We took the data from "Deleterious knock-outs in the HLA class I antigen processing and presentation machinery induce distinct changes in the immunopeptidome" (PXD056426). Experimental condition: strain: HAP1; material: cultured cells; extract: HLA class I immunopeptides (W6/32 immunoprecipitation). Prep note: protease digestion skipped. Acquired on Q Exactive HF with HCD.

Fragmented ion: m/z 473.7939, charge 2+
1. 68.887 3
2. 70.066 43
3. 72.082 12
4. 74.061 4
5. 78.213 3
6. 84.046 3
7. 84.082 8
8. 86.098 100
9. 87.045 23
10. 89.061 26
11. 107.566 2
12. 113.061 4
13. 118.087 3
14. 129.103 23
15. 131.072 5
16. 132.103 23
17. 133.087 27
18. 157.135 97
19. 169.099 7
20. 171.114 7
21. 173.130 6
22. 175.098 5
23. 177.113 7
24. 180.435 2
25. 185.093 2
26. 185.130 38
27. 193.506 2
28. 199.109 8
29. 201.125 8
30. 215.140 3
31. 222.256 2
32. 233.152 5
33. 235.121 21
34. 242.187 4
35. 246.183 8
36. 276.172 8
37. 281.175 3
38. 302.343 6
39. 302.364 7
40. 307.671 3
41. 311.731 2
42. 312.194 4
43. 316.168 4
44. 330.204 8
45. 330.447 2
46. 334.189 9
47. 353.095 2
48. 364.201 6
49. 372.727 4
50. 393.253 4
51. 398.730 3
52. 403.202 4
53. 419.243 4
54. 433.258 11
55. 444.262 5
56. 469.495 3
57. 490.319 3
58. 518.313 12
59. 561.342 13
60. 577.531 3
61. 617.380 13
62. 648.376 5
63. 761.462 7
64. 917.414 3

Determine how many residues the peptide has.
Residues: 9.

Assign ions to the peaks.
132.103 [y1 +L], 233.152 [y2 +T], 330.204 [y3 +P], 185.130 [b2 +AL], 419.243 [b4 +PH], 518.313 [b5 +V], 617.380 [b6 +V], 215.140 [y2-H2O], 312.194 [y3-H2O], 372.727 [y7-H2O++], 157.135 [a2], 490.319 [a5], 171.114 [PT-CO internal], 199.109 [PT internal], 235.121 [PH internal], 334.189 [PHV internal], 433.258 [PHVV internal], 70.066 [P immonium], 72.082 [V immonium], 74.061 [T immonium], 86.098 [L/I immonium]

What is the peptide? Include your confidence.
ALPHVVPTL
Estimated probability: 98%

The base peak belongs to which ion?
Peak at m/z 86.098, assigned L/I immonium: the immonium ion of leucine or isoleucine.

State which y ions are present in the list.
y1, y2 and y3.

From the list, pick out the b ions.
b2, b4, b5 and b6.